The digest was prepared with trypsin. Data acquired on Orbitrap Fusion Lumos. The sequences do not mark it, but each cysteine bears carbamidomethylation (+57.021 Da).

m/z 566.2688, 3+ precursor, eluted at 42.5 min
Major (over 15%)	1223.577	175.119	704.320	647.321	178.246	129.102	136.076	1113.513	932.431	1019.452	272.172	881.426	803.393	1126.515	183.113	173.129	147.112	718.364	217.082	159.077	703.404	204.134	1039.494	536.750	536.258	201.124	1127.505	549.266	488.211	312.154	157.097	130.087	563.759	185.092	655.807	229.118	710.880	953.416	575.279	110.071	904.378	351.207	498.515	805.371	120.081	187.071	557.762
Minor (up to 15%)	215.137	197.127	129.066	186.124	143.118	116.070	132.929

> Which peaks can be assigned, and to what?
175.119  y1
647.321  y5
718.364  y6
881.426  y7
1039.494  y9
1126.515  y10
563.759  y10(2+)
1223.577  y11
655.807  y12(2+)
201.124  b2
183.113  b2-H2O
173.129  a2
110.071  imm H
136.076  imm Y

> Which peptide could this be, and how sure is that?
1. VTDASPSGTYAHTAYR: 99%